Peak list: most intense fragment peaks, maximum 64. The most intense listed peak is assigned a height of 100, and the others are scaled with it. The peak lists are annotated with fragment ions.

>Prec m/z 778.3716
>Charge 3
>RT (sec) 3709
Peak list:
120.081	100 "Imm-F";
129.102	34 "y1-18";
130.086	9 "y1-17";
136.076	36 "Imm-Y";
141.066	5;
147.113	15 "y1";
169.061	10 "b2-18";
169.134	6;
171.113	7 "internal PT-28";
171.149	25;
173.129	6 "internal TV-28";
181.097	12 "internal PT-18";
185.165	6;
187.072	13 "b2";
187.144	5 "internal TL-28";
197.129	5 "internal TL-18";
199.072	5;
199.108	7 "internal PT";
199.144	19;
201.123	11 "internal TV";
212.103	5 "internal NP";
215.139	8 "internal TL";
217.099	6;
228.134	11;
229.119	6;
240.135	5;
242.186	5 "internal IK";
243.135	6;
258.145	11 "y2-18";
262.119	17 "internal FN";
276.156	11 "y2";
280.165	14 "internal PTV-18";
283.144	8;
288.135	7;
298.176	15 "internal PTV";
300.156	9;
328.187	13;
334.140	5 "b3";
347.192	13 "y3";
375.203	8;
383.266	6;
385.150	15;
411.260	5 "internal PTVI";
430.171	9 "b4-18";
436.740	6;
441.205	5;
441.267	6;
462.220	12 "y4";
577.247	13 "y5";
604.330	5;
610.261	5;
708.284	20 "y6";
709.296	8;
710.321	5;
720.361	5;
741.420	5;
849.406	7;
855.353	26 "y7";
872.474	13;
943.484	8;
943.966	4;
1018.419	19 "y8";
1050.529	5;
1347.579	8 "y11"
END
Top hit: EGFNPTVIKDTLYFMDDAEK
Posterior probability: 99%
Chemical formula: C105H157N23O35S
Cleavages seen: 11 of 19
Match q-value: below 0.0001
Species: Mus musculus
Cleavage: one end was not made by the enzyme
Order not shown by the fragments: E1-G2, N4-K9, D10-L12

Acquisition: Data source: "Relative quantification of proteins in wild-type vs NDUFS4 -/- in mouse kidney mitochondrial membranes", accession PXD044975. Organism(s): Mus musculus. Sample conditions: material: kidney mitochondrial membranes; genotype: wild type; health: healthy; time: age 4-5 weeks. The digestion used trypsin. Measured on Q Exactive HF (HCD).